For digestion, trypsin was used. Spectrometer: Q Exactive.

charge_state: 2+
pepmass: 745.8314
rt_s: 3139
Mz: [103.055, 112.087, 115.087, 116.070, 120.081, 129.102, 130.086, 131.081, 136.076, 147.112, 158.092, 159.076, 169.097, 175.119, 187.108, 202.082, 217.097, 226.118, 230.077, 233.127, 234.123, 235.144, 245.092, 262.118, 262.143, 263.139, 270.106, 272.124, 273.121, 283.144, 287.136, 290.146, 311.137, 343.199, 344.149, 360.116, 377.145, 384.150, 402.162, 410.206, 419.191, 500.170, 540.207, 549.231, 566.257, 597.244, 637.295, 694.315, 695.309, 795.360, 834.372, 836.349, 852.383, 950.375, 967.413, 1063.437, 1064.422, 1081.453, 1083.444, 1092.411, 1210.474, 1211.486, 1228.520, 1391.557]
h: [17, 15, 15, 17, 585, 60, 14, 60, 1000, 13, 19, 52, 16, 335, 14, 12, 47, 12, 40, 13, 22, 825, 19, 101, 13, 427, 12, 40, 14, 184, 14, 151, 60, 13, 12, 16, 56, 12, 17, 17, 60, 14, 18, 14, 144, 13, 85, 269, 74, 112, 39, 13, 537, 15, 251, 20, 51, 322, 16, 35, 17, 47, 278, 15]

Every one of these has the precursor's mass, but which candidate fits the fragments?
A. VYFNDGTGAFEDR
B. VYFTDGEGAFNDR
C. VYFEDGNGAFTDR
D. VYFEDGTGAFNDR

A: VYFNDGTGAFEDR. b and y ions matched: 13 for A, 6 for B, 7 for C and 7 for D.

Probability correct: 99%
Labelled peaks:
112.09 → R-NH3 immonium
120.08 → F immonium
131.08 → int(GT-CO)
136.08 → Y immonium
158.09 → y1-NH3
159.08 → int(GT)
175.12 → y1
202.08 → int(ND-CO)
230.08 → int(ND)
234.12 → int(FN-CO)
235.14 → a2
262.12 → int(FN)
263.14 → b2
273.12 → y2-NH3
283.14 → int(YF-CO)
287.14 → int(GTGA)
290.15 → y2
311.14 → int(YF)
377.15 → int(FND)
402.16 → y3-NH3
410.21 → b3
419.19 → y3
540.21 → int(YFND)
549.23 → y4-NH3
566.26 → y4
637.30 → y5
694.32 → y6
795.36 → y7
834.37 → y8-H2O
836.35 → b8-H2O
852.38 → y8
950.38 → y9-NH3
967.41 → y9
1063.44 → y10-H2O
1064.42 → y10-NH3
1081.45 → y10
1211.49 → y11-NH3
1228.52 → y11